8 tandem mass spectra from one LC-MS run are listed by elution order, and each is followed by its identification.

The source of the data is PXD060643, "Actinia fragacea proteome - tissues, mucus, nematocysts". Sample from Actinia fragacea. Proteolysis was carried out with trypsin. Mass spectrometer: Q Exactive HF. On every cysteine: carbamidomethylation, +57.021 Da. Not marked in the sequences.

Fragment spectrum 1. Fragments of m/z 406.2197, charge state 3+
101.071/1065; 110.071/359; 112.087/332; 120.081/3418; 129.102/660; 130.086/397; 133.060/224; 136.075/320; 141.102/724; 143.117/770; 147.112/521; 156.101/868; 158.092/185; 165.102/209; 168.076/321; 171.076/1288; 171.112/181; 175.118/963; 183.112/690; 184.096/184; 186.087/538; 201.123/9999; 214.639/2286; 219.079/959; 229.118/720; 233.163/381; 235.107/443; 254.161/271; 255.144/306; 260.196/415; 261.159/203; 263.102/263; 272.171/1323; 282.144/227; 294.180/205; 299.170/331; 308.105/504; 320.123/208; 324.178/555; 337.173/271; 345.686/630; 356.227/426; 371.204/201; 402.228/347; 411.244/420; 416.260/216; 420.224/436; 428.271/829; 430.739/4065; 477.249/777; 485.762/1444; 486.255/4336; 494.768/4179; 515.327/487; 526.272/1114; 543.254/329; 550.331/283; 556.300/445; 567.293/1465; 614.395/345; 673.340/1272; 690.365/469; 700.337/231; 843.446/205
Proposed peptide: DIQGIFDRPR, firm
Mods: none
Chemical formula: C53H85N17O16
Calculated mass: 1215.6360 Da
Intensity explained: 74%
Cleavages seen: 7 of 9
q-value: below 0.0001
Measured neutral mass: 1215.637 Da
Stretches of unproven order: D1-I2, F6-D7
Assignments:
101.071/1065 imm Q; 110.071/359 ?; 112.087/332 imm R-NH3; 120.081/3418 imm F; 129.102/660 ?; 130.086/397 ?; 133.060/224 ?; 136.075/320 ?; 141.102/724 ?; 143.117/770 int. GI-CO; 147.112/521 ?; 156.101/868 ?; 158.092/185 y1-NH3; 165.102/209 ?; 168.076/321 ?; 171.076/1288 ?; 171.112/181 int. GI; 175.118/963 y1; 183.112/690 ?; 184.096/184 ?; 186.087/538 int. QG; 201.123/9999 a2; 214.639/2286 y3^2+; 219.079/959 ?; 229.118/720 b2; 233.163/381 int. IF-CO; 235.107/443 int. FD-CO; 254.161/271 y2-H2O; 255.144/306 y2-NH3; 260.196/415 ?; 261.159/203 int. IF; 263.102/263 int. FD; 272.171/1323 y2; 282.144/227 ?; 294.180/205 ?; 299.170/331 int. IQG; 308.105/504 ?; 320.123/208 ?; 324.178/555 ?; 337.173/271 y5-NH3^2+; 345.686/630 y5^2+; 356.227/426 ?; 371.204/201 ?; 402.228/347 y6^2+; 411.244/420 y3-NH3; 416.260/216 ?; 420.224/436 ?; 428.271/829 y3; 430.739/4065 y7^2+; 477.249/777 ?; 485.762/1444 y8-H2O^2+; 486.255/4336 y8-NH3^2+; 494.768/4179 y8^2+; 515.327/487 ?; 526.272/1114 y4-NH3; 543.254/329 ?; 550.331/283 ?; 556.300/445 ?; 567.293/1465 ?; 614.395/345 ?; 673.340/1272 y5-NH3; 690.365/469 y5; 700.337/231 ?; 843.446/205 y7-NH3

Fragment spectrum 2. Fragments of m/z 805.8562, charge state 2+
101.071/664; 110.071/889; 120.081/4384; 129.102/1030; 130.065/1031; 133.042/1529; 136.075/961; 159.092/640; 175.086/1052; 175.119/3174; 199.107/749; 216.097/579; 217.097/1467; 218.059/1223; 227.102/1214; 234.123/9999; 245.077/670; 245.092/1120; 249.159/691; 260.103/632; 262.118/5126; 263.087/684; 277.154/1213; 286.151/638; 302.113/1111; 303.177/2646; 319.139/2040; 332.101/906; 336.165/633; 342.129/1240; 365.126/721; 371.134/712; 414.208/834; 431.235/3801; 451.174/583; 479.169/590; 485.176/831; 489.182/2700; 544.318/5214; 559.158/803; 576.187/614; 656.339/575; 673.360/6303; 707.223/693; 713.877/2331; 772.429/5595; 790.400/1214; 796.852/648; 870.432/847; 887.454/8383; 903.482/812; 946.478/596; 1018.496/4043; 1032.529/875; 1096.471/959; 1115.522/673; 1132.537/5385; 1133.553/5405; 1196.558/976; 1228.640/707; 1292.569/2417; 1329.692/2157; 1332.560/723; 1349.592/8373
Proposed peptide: NFGCNMDVELQQR, firm
Mods: only the fixed ones
Chemical formula: C65H103N21O23S2
Calculated mass: 1609.6977 Da
Intensity explained: 71%
Cleavages seen: 11 of 12
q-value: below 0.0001
Measured neutral mass: 1609.698 Da
Stretches of unproven order: N1-F2
Assignments:
101.071/664 imm Q; 110.071/889 ?; 120.081/4384 imm F; 129.102/1030 ?; 130.065/1031 ?; 133.042/1529 imm C(cam); 136.075/961 ?; 159.092/640 ?; 175.086/1052 ?; 175.119/3174 y1; 199.107/749 ?; 216.097/579 ?; 217.097/1467 ?; 218.059/1223 int. GC; 227.102/1214 ?; 234.123/9999 a2; 245.077/670 ?; 245.092/1120 b2-NH3; 249.159/691 ?; 260.103/632 ?; 262.118/5126 b2; 263.087/684 ?; 277.154/1213 ?; 286.151/638 y2-NH3; 302.113/1111 b3-NH3; 303.177/2646 y2; 319.139/2040 b3; 332.101/906 int. GCN; 336.165/633 ?; 342.129/1240 ?; 365.126/721 int. FGC; 371.134/712 ?; 414.208/834 y3-NH3; 431.235/3801 y3; 451.174/583 a4; 479.169/590 b4; 485.176/831 ?; 489.182/2700 ?; 544.318/5214 y4; 559.158/803 ?; 576.187/614 b5-NH3; 656.339/575 y5-NH3; 673.360/6303 y5; 707.223/693 b6-NH3; 713.877/2331 ?; 772.429/5595 y6; 790.400/1214 ?; 796.852/648 precursor-H2O^2+; 870.432/847 y7-NH3; 887.454/8383 y7; 903.482/812 ?; 946.478/596 ?; 1018.496/4043 y8; 1032.529/875 ?; 1096.471/959 ?; 1115.522/673 ?; 1132.537/5385 y9; 1133.553/5405 ?; 1196.558/976 ?; 1228.640/707 ?; 1292.569/2417 y10; 1329.692/2157 ?; 1332.560/723 y11-NH3; 1349.592/8373 y11

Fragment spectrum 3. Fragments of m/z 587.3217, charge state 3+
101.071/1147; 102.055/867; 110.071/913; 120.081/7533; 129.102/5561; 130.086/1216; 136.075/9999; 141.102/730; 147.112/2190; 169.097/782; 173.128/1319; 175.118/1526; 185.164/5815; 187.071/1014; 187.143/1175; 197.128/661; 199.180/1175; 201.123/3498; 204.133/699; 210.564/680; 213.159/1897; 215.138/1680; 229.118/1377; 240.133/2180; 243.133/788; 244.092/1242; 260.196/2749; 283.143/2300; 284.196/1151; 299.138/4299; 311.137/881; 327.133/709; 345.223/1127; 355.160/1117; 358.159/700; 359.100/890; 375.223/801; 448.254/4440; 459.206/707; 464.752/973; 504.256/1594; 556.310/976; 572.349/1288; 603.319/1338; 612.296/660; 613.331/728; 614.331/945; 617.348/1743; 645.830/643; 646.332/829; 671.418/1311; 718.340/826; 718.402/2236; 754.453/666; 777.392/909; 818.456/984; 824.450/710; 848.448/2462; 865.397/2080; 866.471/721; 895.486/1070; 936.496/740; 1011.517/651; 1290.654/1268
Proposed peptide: VIEKPAGEAFTLEDIK, firm
Mods: none
Chemical formula: C80H130N18O26
Calculated mass: 1758.9404 Da
Intensity explained: 37%
Cleavages seen: 9 of 15
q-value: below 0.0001
Measured neutral mass: 1758.943 Da
Stretches of unproven order: V1-I2, E3-K4, P5-E8, L12-E13
Assignments:
101.071/1147 ?; 102.055/867 imm E; 110.071/913 ?; 120.081/7533 imm F; 129.102/5561 y1-H2O; 130.086/1216 y1-NH3; 136.075/9999 ?; 141.102/730 ?; 147.112/2190 y1; 169.097/782 ?; 173.128/1319 ?; 175.118/1526 ?; 185.164/5815 a2; 187.071/1014 ?; 187.143/1175 ?; 197.128/661 ?; 199.180/1175 ?; 201.123/3498 ?; 204.133/699 ?; 210.564/680 ?; 213.159/1897 b2; 215.138/1680 ?; 229.118/1377 ?; 240.133/2180 ?; 243.133/788 ?; 244.092/1242 ?; 260.196/2749 y2; 283.143/2300 ?; 284.196/1151 ?; 299.138/4299 ?; 311.137/881 ?; 327.133/709 ?; 345.223/1127 ?; 355.160/1117 int. PAGE; 358.159/700 int. LED; 359.100/890 ?; 375.223/801 y3; 448.254/4440 ?; 459.206/707 int. TLED; 464.752/973 ?; 504.256/1594 ?; 556.310/976 ?; 572.349/1288 ?; 603.319/1338 ?; 612.296/660 ?; 613.331/728 ?; 614.331/945 ?; 617.348/1743 y5; 645.830/643 y12^2+; 646.332/829 y12^2+ 13C; 671.418/1311 ?; 718.340/826 ?; 718.402/2236 y6; 754.453/666 ?; 777.392/909 ?; 818.456/984 ?; 824.450/710 b8; 848.448/2462 ?; 865.397/2080 ?; 866.471/721 ?; 895.486/1070 b9; 936.496/740 y8; 1011.517/651 ?; 1290.654/1268 y12

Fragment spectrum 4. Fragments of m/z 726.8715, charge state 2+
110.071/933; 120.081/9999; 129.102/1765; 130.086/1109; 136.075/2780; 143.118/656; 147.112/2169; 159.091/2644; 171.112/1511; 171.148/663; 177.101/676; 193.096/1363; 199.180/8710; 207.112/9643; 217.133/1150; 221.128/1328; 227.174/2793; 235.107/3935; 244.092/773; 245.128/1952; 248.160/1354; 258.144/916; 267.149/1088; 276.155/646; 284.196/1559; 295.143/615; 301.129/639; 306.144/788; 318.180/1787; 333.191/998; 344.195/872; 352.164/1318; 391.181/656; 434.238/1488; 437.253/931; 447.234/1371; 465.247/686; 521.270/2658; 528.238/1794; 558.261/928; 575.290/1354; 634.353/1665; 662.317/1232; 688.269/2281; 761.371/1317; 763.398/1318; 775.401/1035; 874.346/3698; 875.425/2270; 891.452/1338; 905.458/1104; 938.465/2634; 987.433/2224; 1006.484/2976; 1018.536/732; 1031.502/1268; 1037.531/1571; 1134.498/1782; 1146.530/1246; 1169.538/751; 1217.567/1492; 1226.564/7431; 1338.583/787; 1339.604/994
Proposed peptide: TFWLNETEATLK, good
Mods: none
Chemical formula: C67H101N15O21
Calculated mass: 1451.7296 Da
Intensity explained: 18%
Cleavages seen: 4 of 11
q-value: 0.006
Measured neutral mass: 1451.728 Da
Stretches of unproven order: T1-W3, E6-L11
Assignments:
110.071/933 ?; 120.081/9999 imm F; 129.102/1765 y1-H2O; 130.086/1109 y1-NH3; 136.075/2780 ?; 143.118/656 ?; 147.112/2169 y1; 159.091/2644 imm W; 171.112/1511 ?; 171.148/663 ?; 177.101/676 ?; 193.096/1363 ?; 199.180/8710 ?; 207.112/9643 ?; 217.133/1150 ?; 221.128/1328 a2; 227.174/2793 ?; 235.107/3935 ?; 244.092/773 ?; 245.128/1952 ?; 248.160/1354 ?; 258.144/916 ?; 267.149/1088 ?; 276.155/646 ?; 284.196/1559 ?; 295.143/615 ?; 301.129/639 ?; 306.144/788 ?; 318.180/1787 ?; 333.191/998 ?; 344.195/872 ?; 352.164/1318 ?; 391.181/656 ?; 434.238/1488 ?; 437.253/931 ?; 447.234/1371 ?; 465.247/686 ?; 521.270/2658 ?; 528.238/1794 ?; 558.261/928 ?; 575.290/1354 ?; 634.353/1665 ?; 662.317/1232 b5; 688.269/2281 ?; 761.371/1317 ?; 763.398/1318 ?; 775.401/1035 ?; 874.346/3698 ?; 875.425/2270 ?; 891.452/1338 ?; 905.458/1104 y8; 938.465/2634 ?; 987.433/2224 ?; 1006.484/2976 ?; 1018.536/732 y9; 1031.502/1268 ?; 1037.531/1571 ?; 1134.498/1782 ?; 1146.530/1246 ?; 1169.538/751 ?; 1217.567/1492 ?; 1226.564/7431 ?; 1338.583/787 ?; 1339.604/994 ?

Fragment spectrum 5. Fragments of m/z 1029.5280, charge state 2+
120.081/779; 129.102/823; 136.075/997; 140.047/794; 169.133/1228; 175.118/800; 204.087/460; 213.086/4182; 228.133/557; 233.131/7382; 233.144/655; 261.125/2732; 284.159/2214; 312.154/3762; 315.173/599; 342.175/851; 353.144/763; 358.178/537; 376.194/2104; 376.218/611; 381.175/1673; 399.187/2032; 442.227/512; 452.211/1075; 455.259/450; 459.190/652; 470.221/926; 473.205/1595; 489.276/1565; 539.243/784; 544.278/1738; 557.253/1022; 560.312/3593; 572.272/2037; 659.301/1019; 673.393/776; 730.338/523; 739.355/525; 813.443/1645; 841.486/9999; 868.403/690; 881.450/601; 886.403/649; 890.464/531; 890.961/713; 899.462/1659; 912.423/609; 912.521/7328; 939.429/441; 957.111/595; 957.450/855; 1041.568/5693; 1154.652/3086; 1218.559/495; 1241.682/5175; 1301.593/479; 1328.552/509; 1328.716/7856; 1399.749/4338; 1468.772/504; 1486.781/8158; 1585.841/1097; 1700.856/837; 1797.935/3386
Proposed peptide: M(+15.99)LPDVSASSLEAPAIAINSR, firm
Mods: oxidation on M1
Chemical formula: C87H148N24O31S
Calculated mass: 2057.0463 Da
Intensity explained: 81%
Cleavages seen: 16 of 19
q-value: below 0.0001
Measured neutral mass: 2057.041 Da
Stretches of unproven order: M1-L2, P13-A14, N18-S19
Assignments:
120.081/779 ?; 129.102/823 ?; 136.075/997 ?; 140.047/794 ?; 169.133/1228 ?; 175.118/800 y1; 204.087/460 ?; 213.086/4182 int. PD; 228.133/557 int. IN; 233.131/7382 a2; 233.144/655 ?; 261.125/2732 b2; 284.159/2214 ?; 312.154/3762 int. PDV; 315.173/599 ?; 342.175/851 ?; 353.144/763 ?; 358.178/537 b3; 376.194/2104 y3; 376.218/611 ?; 381.175/1673 ?; 399.187/2032 int. PDVS; 442.227/512 ?; 452.211/1075 ?; 455.259/450 ?; 459.190/652 ?; 470.221/926 int. PDVSA; 473.205/1595 b4; 489.276/1565 y4; 539.243/784 ?; 544.278/1738 a5; 557.253/1022 int. PDVSAS; 560.312/3593 y5; 572.272/2037 b5; 659.301/1019 b6; 673.393/776 y6; 730.338/523 b7; 739.355/525 ?; 813.443/1645 ?; 841.486/9999 y8; 868.403/690 ?; 881.450/601 ?; 886.403/649 b9-H2O; 890.464/531 y18-H2O^2+; 890.961/713 y18-NH3^2+; 899.462/1659 y18^2+; 912.423/609 ?; 912.521/7328 y9; 939.429/441 ?; 957.111/595 ?; 957.450/855 ?; 1041.568/5693 y10; 1154.652/3086 y11; 1218.559/495 ?; 1241.682/5175 y12; 1301.593/479 ?; 1328.552/509 ?; 1328.716/7856 y13; 1399.749/4338 y14; 1468.772/504 y15-H2O; 1486.781/8158 y15; 1585.841/1097 y16; 1700.856/837 y17; 1797.935/3386 y18

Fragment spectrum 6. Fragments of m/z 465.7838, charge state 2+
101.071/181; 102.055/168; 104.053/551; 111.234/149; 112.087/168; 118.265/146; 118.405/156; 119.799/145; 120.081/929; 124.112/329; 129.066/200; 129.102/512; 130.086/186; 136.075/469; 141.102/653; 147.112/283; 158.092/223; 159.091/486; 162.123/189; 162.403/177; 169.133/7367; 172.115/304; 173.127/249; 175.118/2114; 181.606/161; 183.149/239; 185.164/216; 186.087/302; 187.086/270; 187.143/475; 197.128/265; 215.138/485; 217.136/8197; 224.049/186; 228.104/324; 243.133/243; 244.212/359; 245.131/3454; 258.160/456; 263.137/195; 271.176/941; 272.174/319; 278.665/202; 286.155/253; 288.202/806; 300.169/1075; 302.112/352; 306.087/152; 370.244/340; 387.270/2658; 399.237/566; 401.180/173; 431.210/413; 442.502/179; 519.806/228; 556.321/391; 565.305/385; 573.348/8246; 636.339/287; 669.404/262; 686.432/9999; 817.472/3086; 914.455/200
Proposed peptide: LMIWVLR, firm
Mods: none
Chemical formula: C45H75N11O8S
Calculated mass: 929.5521 Da
Intensity explained: 71%
Cleavages seen: 6 of 6
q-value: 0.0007
Measured neutral mass: 929.553 Da
Stretches of unproven order: none
Assignments:
101.071/181 ?; 102.055/168 ?; 104.053/551 imm M; 111.234/149 ?; 112.087/168 imm R-NH3; 118.265/146 ?; 118.405/156 ?; 119.799/145 ?; 120.081/929 ?; 124.112/329 ?; 129.066/200 ?; 129.102/512 ?; 130.086/186 ?; 136.075/469 ?; 141.102/653 ?; 147.112/283 ?; 158.092/223 y1-NH3; 159.091/486 imm W; 162.123/189 ?; 162.403/177 ?; 169.133/7367 ?; 172.115/304 ?; 173.127/249 ?; 175.118/2114 y1; 181.606/161 ?; 183.149/239 ?; 185.164/216 ?; 186.087/302 ?; 187.086/270 ?; 187.143/475 ?; 197.128/265 ?; 215.138/485 ?; 217.136/8197 a2; 224.049/186 ?; 228.104/324 ?; 243.133/243 ?; 244.212/359 ?; 245.131/3454 b2; 258.160/456 int. WV-CO; 263.137/195 ?; 271.176/941 y2-NH3; 272.174/319 int. IW-CO; 278.665/202 y4-NH3^2+; 286.155/253 int. WV; 288.202/806 y2; 300.169/1075 int. IW; 302.112/352 ?; 306.087/152 ?; 370.244/340 y3-NH3; 387.270/2658 y3; 399.237/566 int. IWV; 401.180/173 ?; 431.210/413 int. MIW; 442.502/179 ?; 519.806/228 ?; 556.321/391 y4-NH3; 565.305/385 ?; 573.348/8246 y4; 636.339/287 ?; 669.404/262 y5-NH3; 686.432/9999 y5; 817.472/3086 y6; 914.455/200 ?

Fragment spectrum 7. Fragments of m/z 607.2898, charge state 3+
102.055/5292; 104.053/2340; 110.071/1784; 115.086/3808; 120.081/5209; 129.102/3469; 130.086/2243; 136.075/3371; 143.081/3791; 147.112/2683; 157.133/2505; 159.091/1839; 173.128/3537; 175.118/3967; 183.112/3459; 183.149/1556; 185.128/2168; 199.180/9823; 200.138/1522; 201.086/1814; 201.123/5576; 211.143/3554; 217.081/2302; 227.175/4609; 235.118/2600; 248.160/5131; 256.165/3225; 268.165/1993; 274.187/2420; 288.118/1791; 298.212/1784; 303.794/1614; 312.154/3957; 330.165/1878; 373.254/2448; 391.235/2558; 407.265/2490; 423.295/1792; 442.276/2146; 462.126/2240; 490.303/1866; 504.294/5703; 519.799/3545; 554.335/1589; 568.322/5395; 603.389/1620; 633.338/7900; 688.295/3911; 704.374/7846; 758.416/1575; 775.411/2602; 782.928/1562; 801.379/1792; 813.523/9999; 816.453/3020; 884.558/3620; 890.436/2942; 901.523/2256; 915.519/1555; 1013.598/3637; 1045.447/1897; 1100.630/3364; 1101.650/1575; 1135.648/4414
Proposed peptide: IIACDDLEDAAEMVVR, firm
Mods: only the fixed ones
Chemical formula: C75H126N20O28S2
Calculated mass: 1818.8492 Da
Intensity explained: 34%
Cleavages seen: 12 of 15
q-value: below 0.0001
Measured neutral mass: 1818.848 Da
Stretches of unproven order: C4-D6
Assignments:
102.055/5292 imm E; 104.053/2340 imm M; 110.071/1784 ?; 115.086/3808 ?; 120.081/5209 ?; 129.102/3469 ?; 130.086/2243 ?; 136.075/3371 ?; 143.081/3791 ?; 147.112/2683 ?; 157.133/2505 ?; 159.091/1839 ?; 173.128/3537 ?; 175.118/3967 y1; 183.112/3459 ?; 183.149/1556 ?; 185.128/2168 ?; 199.180/9823 a2; 200.138/1522 ?; 201.086/1814 ?; 201.123/5576 ?; 211.143/3554 ?; 217.081/2302 ?; 227.175/4609 b2; 235.118/2600 ?; 248.160/5131 ?; 256.165/3225 ?; 268.165/1993 ?; 274.187/2420 y2; 288.118/1791 ?; 298.212/1784 b3; 303.794/1614 ?; 312.154/3957 ?; 330.165/1878 ?; 373.254/2448 y3; 391.235/2558 ?; 407.265/2490 ?; 423.295/1792 ?; 442.276/2146 ?; 462.126/2240 int. ACDD; 490.303/1866 ?; 504.294/5703 y4; 519.799/3545 ?; 554.335/1589 ?; 568.322/5395 ?; 603.389/1620 ?; 633.338/7900 y5; 688.295/3911 b6; 704.374/7846 y6; 758.416/1575 ?; 775.411/2602 y7; 782.928/1562 ?; 801.379/1792 b7; 813.523/9999 ?; 816.453/3020 ?; 884.558/3620 ?; 890.436/2942 y8; 901.523/2256 ?; 915.519/1555 ?; 1013.598/3637 ?; 1045.447/1897 b9; 1100.630/3364 ?; 1101.650/1575 ?; 1135.648/4414 ?

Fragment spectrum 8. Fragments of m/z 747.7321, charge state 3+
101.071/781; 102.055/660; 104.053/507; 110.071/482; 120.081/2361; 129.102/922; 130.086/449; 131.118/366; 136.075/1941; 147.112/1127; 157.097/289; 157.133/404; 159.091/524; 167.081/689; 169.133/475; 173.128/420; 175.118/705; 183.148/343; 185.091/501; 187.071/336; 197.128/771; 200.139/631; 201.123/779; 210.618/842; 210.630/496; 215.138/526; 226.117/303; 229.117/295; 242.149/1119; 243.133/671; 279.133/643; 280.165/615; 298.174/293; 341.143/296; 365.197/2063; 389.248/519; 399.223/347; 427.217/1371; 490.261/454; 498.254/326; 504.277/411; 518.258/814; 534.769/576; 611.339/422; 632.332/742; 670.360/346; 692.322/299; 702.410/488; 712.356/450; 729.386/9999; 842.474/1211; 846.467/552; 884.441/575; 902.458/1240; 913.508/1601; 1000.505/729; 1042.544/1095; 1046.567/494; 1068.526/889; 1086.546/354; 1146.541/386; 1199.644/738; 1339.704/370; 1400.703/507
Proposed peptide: YTGPVSSPLPSLEALPQDTLR, firm
Mods: none
Chemical formula: C100H161N25O33
Calculated mass: 2240.1689 Da
Intensity explained: 69%
Cleavages seen: 12 of 20
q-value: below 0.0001
Measured neutral mass: 2240.174 Da
Stretches of unproven order: Y1-V5, P8-L9, P10-S11, T19-L20
Assignments:
101.071/781 imm Q; 102.055/660 imm E; 104.053/507 ?; 110.071/482 ?; 120.081/2361 ?; 129.102/922 ?; 130.086/449 ?; 131.118/366 ?; 136.075/1941 imm Y; 147.112/1127 ?; 157.097/289 int. SP-CO; 157.133/404 ?; 159.091/524 ?; 167.081/689 int. SP-H2O; 169.133/475 int. PV-CO; 173.128/420 int. SL-CO; 175.118/705 y1; 183.148/343 ?; 185.091/501 int. SP; 187.071/336 ?; 197.128/771 int. PV; 200.139/631 ?; 201.123/779 int. SL; 210.618/842 ?; 210.630/496 ?; 215.138/526 int. TL; 226.117/303 int. PQ; 229.117/295 ?; 242.149/1119 ?; 243.133/671 int. LE; 279.133/643 ?; 280.165/615 int. SPL-H2O; 298.174/293 int. SPL; 341.143/296 int. PQD; 365.197/2063 y6^2+; 389.248/519 y3; 399.223/347 ?; 427.217/1371 int. PSLE; 490.261/454 a5; 498.254/326 int. PSLEA; 504.277/411 y4; 518.258/814 b5; 534.769/576 ?; 611.339/422 int. PSLEAL; 632.332/742 y5; 670.360/346 y12^2+; 692.322/299 b7; 702.410/488 ?; 712.356/450 y6-NH3; 729.386/9999 y6; 842.474/1211 y7; 846.467/552 ?; 884.441/575 b9-H2O; 902.458/1240 b9; 913.508/1601 y8; 1000.505/729 ?; 1042.544/1095 y9; 1046.567/494 ?; 1068.526/889 b11-H2O; 1086.546/354 b11; 1146.541/386 ?; 1199.644/738 ?; 1339.704/370 y12; 1400.703/507 ?